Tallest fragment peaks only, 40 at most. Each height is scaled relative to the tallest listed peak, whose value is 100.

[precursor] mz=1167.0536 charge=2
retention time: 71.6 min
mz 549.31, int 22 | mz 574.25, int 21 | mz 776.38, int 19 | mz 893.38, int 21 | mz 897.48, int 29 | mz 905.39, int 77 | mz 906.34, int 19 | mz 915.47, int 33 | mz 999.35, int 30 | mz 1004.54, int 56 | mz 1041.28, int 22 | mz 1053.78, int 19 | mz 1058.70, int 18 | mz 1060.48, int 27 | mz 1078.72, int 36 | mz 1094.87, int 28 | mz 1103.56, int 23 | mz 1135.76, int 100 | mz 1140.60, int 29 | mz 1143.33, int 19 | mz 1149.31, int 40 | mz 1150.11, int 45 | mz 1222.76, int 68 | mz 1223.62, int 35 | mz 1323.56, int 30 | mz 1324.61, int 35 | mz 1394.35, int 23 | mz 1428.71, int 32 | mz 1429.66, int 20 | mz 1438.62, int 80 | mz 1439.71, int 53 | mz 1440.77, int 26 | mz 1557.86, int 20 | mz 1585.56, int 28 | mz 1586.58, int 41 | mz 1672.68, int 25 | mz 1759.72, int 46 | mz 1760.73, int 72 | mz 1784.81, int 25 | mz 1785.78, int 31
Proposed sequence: AFQNISSFDTSMVEQVTETAK 99%
Formula: C100H157N25O37S
Mass error: +1.4 ppm
Matched intensity: 57%
Bonds covered: 11 of 20
Residues the ladder does not order: A1-I5, Q15-V16, T17-K21
Ion assignments:
mz 549.31, int 22, annotation y5 | mz 574.25, int 21, annotation b5 | mz 776.38, int 19, annotation y7 | mz 893.38, int 21, annotation n/a | mz 897.48, int 29, annotation n/a | mz 905.39, int 77, annotation y8 | mz 906.34, int 19, annotation y8 isotope | mz 915.47, int 33, annotation n/a | mz 999.35, int 30, annotation n/a | mz 1004.54, int 56, annotation y9 | mz 1041.28, int 22, annotation n/a | mz 1053.78, int 19, annotation n/a | mz 1058.70, int 18, annotation n/a | mz 1060.48, int 27, annotation n/a | mz 1078.72, int 36, annotation n/a | mz 1094.87, int 28, annotation n/a | mz 1103.56, int 23, annotation n/a | mz 1135.76, int 100, annotation y10 | mz 1140.60, int 29, annotation n/a | mz 1143.33, int 19, annotation n/a | mz 1149.31, int 40, annotation n/a | mz 1150.11, int 45, annotation n/a | mz 1222.76, int 68, annotation y11 | mz 1223.62, int 35, annotation y11 isotope | mz 1323.56, int 30, annotation y12 | mz 1324.61, int 35, annotation n/a | mz 1394.35, int 23, annotation n/a | mz 1428.71, int 32, annotation b13 | mz 1429.66, int 20, annotation b13 isotope | mz 1438.62, int 80, annotation y13 | mz 1439.71, int 53, annotation y13 isotope | mz 1440.77, int 26, annotation n/a | mz 1557.86, int 20, annotation b14 | mz 1585.56, int 28, annotation y14 | mz 1586.58, int 41, annotation n/a | mz 1672.68, int 25, annotation y15 | mz 1759.72, int 46, annotation y16 | mz 1760.73, int 72, annotation n/a | mz 1784.81, int 25, annotation b16 | mz 1785.78, int 31, annotation b16 isotope

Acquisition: The proteins were cleaved with trypsin. Mass spectrometer LTQ Orbitrap Velos, fragmentation CID. Fragments were measured at unit resolution, so match them within 0.5 m/z.